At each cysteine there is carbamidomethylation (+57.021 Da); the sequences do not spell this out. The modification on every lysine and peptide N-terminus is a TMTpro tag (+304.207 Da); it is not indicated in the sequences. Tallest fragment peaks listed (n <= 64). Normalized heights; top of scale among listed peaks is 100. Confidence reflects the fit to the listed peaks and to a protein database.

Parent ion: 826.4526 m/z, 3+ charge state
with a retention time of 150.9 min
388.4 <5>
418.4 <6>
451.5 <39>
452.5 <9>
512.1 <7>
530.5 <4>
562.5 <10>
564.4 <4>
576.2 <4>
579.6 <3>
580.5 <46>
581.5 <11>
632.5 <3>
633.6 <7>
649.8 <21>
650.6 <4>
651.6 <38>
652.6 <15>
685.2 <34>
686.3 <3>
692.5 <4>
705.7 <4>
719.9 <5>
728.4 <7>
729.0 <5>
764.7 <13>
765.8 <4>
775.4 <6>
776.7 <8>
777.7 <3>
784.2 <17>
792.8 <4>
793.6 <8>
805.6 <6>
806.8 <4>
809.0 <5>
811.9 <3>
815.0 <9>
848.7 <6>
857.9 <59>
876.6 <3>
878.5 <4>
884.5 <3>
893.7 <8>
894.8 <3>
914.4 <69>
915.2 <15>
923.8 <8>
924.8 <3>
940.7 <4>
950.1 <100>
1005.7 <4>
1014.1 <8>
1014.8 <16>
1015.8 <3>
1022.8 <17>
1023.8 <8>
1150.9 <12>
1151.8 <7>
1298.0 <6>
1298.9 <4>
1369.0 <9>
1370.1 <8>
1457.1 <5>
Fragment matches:
| m/z | ion |
|---|---|
| 418.4 | b1 |
| 451.5 | y1 |
| 452.5 | y1 13C |
| 562.5 | y2-H2O |
| 580.5 | y2 |
| 581.5 | y2 13C |
| 633.6 | y3-H2O |
| 649.8 | b9^2 |
| 651.6 | y3 |
| 652.6 | y3 13C |
| 685.2 | b10^2 |
| 705.7 | b4 |
| 764.7 | y4 |
| 765.8 | y4 13C |
| 776.7 | b5 |
| 777.7 | b5 13C |
| 784.2 | b12-H2O^2 |
| 848.7 | b13-H2O^2 |
| 857.9 | b13^2 |
| 893.7 | y5 |
| 894.8 | y5 13C |
| 914.4 | b14^2 |
| 923.8 | b6 |
| 924.8 | b6 13C |
| 940.7 | b15-H2O^2 |
| 1014.1 | b16^2 |
| 1022.8 | b7 |
| 1023.8 | b7 13C |
Match: ITGEAFVQ[Deamidated]FASQELAEK
How sure: probable
Modified residues: deamidation on Q8
Precursor mass error: +0.5 ppm
Intensity explained: 61%
Cleavages seen: 12 of 16

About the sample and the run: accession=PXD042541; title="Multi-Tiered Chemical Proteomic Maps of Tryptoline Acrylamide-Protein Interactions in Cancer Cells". The analysed material came from Homo sapiens. The peptides result from digestion with trypsin. Fragmentation | CID. Expect fragment mass errors of up to 0.5 m/z.